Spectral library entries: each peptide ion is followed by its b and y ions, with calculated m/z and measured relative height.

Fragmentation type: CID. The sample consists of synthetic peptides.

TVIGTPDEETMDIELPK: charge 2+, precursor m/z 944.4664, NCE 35
314.207 | 2 = b3+; 357.250 | 5 = y3+;
371.229 | 1 = b4+; 472.277 | 9 = b5+;
486.292 | 5 = y4+; 599.376 | 6 = y5+;
684.356 | 1 = b7+; 708.832 | 18 = y12++;
714.403 | 6 = y6+; 759.356 | 5 = y13++;
787.866 | 9 = y14++; 813.399 | 1 = b8+;
844.408 | 85 = y15++; 845.444 | 6 = y7+;
1075.534 | 6 = y9+; 1174.530 | 1 = b11+;
1204.577 | 4 = y10+; 1289.557 | 4 = b12+;
1319.604 | 3 = y11+; 1402.641 | 3 = b13+;
1416.656 | 100 = y12+; 1517.704 | 7 = y13+;
1531.683 | 4 = b14+; 1574.725 | 19 = y14+;
1644.767 | 5 = b15+; 1687.809 | 2 = y15+

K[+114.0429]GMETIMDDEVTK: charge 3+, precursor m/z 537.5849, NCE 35
248.160 | 5 = y2+; 300.167 | 2 = b2+;
331.152 | 4 = b5++; 347.229 | 3 = y3+;
353.666 | 2 = y6++; 387.694 | 53 = b6++;
419.187 | 91 = y7++; 431.207 | 4 = b3+;
453.215 | 55 = b7++; 476.271 | 20 = y4+;
510.728 | 19 = b8++; 526.252 | 18 = y9++;
560.250 | 6 = b4+; 568.242 | 5 = b9++;
590.774 | 2 = y10++; 591.298 | 14 = y5+;
632.763 | 4 = b10++; 656.294 | 2 = y11++;
661.297 | 34 = b5+; 682.297 | 11 = b11++;
684.805 | 4 = y12++; 706.325 | 81 = y6+;
732.821 | 24 = b12++; 774.381 | 64 = b6+;
837.366 | 100 = y7+; 905.422 | 1 = b7+;
950.450 | 1 = y8+

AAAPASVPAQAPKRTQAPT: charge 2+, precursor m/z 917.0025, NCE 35
311.171 | 8 = b4+; 382.208 | 9 = b5+;
469.241 | 4 = b6+; 485.277 | 1 = y9++;
568.309 | 10 = b7+; 580.825 | 1 = b13++;
633.352 | 23 = y12++; 665.362 | 1 = b8+;
673.363 | 5 = y6+; 682.886 | 8 = y13++;
726.402 | 5 = y14++; 736.399 | 1 = b9+;
761.920 | 2 = y15++; 773.428 | 8 = b16++;
801.458 | 4 = y7+; 808.947 | 21 = b17++;
810.447 | 39 = y16++; 845.965 | 23 = y17++;
857.473 | 7 = b18++; 864.457 | 3 = b10+;
881.484 | 6 = y18++; 898.510 | 19 = y8+;
935.495 | 2 = b11+; 969.548 | 10 = y9+;
1097.606 | 3 = y10+; 1168.643 | 2 = y11+;
1265.696 | 100 = y12+; 1316.743 | 2 = b14+;
1364.765 | 5 = y13+; 1417.791 | 2 = b15+;
1451.797 | 2 = y14+; 1616.887 | 2 = b17+;
1619.886 | 1 = y16+

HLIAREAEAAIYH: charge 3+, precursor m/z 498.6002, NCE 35
156.077 | 17 = y1+; 182.621 | 2 = b3++;
251.150 | 24 = b2+; 252.134 | 4 = y4++;
319.140 | 13 = y2+; 360.711 | 2 = b6++;
364.234 | 3 = b3+; 396.230 | 3 = b7++;
432.224 | 3 = y3+; 460.751 | 6 = b8++;
531.788 | 79 = b10++; 565.783 | 14 = y10++;
574.298 | 9 = y5+; 588.330 | 50 = b11++;
622.325 | 100 = y11++; 669.862 | 20 = b12++;
678.867 | 53 = y12++; 703.341 | 1 = y6+;
774.378 | 1 = y7+; 1062.569 | 7 = b10+;
1175.653 | 5 = b11+

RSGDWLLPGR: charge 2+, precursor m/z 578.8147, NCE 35
175.119 | 2 = y1+; 244.140 | 1 = b2+;
301.162 | 1 = b3+; 329.193 | 11 = y3+;
416.189 | 83 = b4+; 442.277 | 4 = y4+;
500.764 | 1 = y9++; 555.361 | 5 = y5+;
602.268 | 2 = b5+; 715.352 | 5 = b6+;
741.441 | 100 = y6+; 828.436 | 27 = b7+;
856.468 | 1 = y7+; 913.489 | 4 = y8+;
982.510 | 8 = b9+; 1000.521 | 10 = y9+

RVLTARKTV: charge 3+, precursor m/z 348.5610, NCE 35
118.086 | 7 = y1+; 219.134 | 7 = y2+;
256.177 | 7 = b2+; 271.176 | 11 = b5++;
369.261 | 11 = b3+; 413.275 | 100 = b7++;
463.798 | 63 = b8++

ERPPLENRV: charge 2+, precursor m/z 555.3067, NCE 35
240.632 | 1 = b4++; 286.151 | 40 = b2+;
297.174 | 4 = b5++; 364.208 | 3 = y6++;
388.230 | 35 = y3+; 412.735 | 24 = y7++;
490.785 | 100 = y8++; 496.767 | 32 = b8++;
517.273 | 3 = y4+; 593.341 | 6 = b5+;
722.383 | 32 = b6+; 727.410 | 6 = y6+;
824.462 | 78 = y7+; 836.426 | 3 = b7+

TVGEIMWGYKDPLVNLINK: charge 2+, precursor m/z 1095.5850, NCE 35
374.240 | 5 = y3+; 387.187 | 2 = b4+;
487.324 | 5 = y4+; 500.271 | 4 = b5+;
601.367 | 17 = y5+; 631.312 | 4 = b6+;
640.803 | 1 = b11++; 658.882 | 2 = y11++;
687.393 | 2 = y12++; 689.329 | 2 = b12++;
700.435 | 8 = y6+; 745.871 | 3 = b13++;
780.433 | 11 = y13++; 795.405 | 3 = b14++;
813.519 | 2 = y7+; 817.391 | 8 = b7+;
845.953 | 18 = y14++; 852.427 | 4 = b15++;
874.413 | 6 = b8+; 902.495 | 21 = y15++;
908.969 | 19 = b16++; 910.572 | 100 = y8+;
965.511 | 6 = b17++; 967.016 | 4 = y16++;
995.527 | 28 = y17++; 1022.532 | 5 = b18++;
1025.599 | 29 = y9+; 1037.476 | 9 = b9+;
1045.061 | 6 = y18++; 1153.694 | 19 = y10+;
1165.571 | 5 = b10+; 1280.598 | 87 = b11+;
1316.757 | 15 = y11+; 1373.779 | 51 = y12+;
1377.651 | 1 = b12+; 1490.735 | 9 = b13+;
1559.858 | 23 = y13+; 1589.803 | 20 = b14+;
1690.899 | 12 = y14+; 1703.846 | 5 = b15+;
1803.983 | 1 = y15+; 1816.930 | 6 = b16+;
1930.014 | 9 = b17+

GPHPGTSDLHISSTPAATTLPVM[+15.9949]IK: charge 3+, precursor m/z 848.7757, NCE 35
274.135 | 2 = b6++; 292.140 | 4 = b3+;
358.722 | 2 = y6++; 407.232 | 2 = y3+;
431.706 | 1 = b9++; 500.236 | 11 = b10++;
506.301 | 1 = y4+; 547.262 | 3 = b6+;
556.778 | 23 = b11++; 579.334 | 17 = y11++;
600.294 | 22 = b12++; 603.353 | 34 = y5+;
629.857 | 5 = y12++; 643.810 | 10 = b13++;
694.334 | 100 = b14++; 716.438 | 14 = y6+;
742.860 | 4 = b15++; 749.321 | 17 = b8+;
773.431 | 6 = y15++; 778.379 | 13 = b16++;
813.897 | 30 = b17++; 817.485 | 19 = y7+;
862.405 | 3 = b9+; 864.421 | 11 = b18++;
898.503 | 27 = y17++; 914.945 | 14 = b19++;
918.533 | 20 = y8+; 971.487 | 53 = b20++;
989.570 | 12 = y9+; 999.464 | 8 = b10+;
1020.013 | 4 = b21++; 1050.056 | 1 = y20++;
1060.607 | 7 = y10+; 1069.547 | 6 = b22++;
1078.567 | 8 = y21++; 1112.548 | 2 = b11+;
1127.093 | 37 = y22++; 1143.065 | 8 = b23++;
1157.660 | 89 = y11+; 1195.623 | 4 = y23++;
1199.580 | 8 = b12+; 1258.708 | 8 = y12+;
1345.740 | 5 = y13+; 1387.660 | 9 = b14+;
1432.772 | 10 = y14+; 1545.856 | 3 = y15+

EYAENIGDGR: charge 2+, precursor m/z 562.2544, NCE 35
232.140 | 16 = y2+; 293.113 | 4 = b2+;
347.167 | 11 = y3+; 364.150 | 2 = b3+;
380.683 | 2 = y7++; 404.189 | 100 = y4+;
416.201 | 8 = y8++; 493.193 | 2 = b4+;
517.273 | 22 = y5+; 607.236 | 2 = b5+;
631.316 | 35 = y6+; 720.320 | 7 = b6+;
760.358 | 16 = y7+; 777.341 | 1 = b7+;
831.396 | 19 = y8+; 892.368 | 4 = b8+